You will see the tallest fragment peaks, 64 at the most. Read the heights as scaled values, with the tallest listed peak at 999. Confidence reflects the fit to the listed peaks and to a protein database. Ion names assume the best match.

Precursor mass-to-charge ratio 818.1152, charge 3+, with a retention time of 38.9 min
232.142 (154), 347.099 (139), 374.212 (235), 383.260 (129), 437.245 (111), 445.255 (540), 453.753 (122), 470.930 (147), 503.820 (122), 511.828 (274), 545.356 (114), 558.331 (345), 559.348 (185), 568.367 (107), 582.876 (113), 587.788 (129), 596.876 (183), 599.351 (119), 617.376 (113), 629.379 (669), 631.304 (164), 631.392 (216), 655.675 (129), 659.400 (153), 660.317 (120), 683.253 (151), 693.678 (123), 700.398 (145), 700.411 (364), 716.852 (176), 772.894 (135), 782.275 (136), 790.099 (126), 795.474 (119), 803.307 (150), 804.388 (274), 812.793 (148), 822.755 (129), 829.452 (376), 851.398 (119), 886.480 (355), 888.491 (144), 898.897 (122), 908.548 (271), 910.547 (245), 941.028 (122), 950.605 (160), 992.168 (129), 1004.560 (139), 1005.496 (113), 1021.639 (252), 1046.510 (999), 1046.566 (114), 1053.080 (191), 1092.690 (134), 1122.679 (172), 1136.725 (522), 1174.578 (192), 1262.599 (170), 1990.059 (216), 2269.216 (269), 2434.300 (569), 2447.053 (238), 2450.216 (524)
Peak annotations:
  232.142 y(2) +GR
  374.212 y(4) +AA
  445.255 y(5) +A
  558.331 y(6) +L
  629.379 y(7) +A
  700.411 y(8) +A
  829.452 y(9) +E
  886.480 y(10) +G
  1046.510 y(11) +C(cam)
  1174.578 y(13) +GA
  587.788 y(13)^2
  631.304 y(14)^2 +S
  772.894 y(17)^2 +LLG
  599.351 b(7)
  795.474 b(9) +PV
  908.548 b(10) +L
  1021.639 b(11) +L
  1004.560 b(22)^2
  559.348 b(12)-17^2
  631.392 b(14)-17^2
  659.400 b(15)-18^2
  1990.059 b(22)-18
Possible sequences:
#1 ALGGATKPVLLLGSGAC(cam)GEAALAAAGR (prob. 0.99)
PTMs: carbamidomethylation on C17
Elemental formula: C105H182N32O33S
Calculated mass: 2451.3268 Da
Intensity explained: 46%
Bonds covered: 15 of 26
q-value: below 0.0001
Protein: Acetolactate synthase (CCNA_00397, A0A0H3C5S6)
Residues: 193-219
Organism: Caulobacter vibrioides
Order not fixed by the main ion series: A1-K7, P8-V9, L12-G13, G15-A16, G26-R27

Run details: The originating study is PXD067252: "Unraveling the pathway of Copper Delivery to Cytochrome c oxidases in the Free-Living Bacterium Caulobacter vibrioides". Organism: Caulobacter vibrioides NA1000. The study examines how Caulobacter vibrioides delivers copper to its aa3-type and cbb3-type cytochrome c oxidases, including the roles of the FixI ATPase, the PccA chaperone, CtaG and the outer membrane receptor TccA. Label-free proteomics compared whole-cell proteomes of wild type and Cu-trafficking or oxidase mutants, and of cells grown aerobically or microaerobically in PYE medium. The sample: strain: NA1000; material: whole cells. Protein cleavage by trypsin. MS used: timsTOF Pro.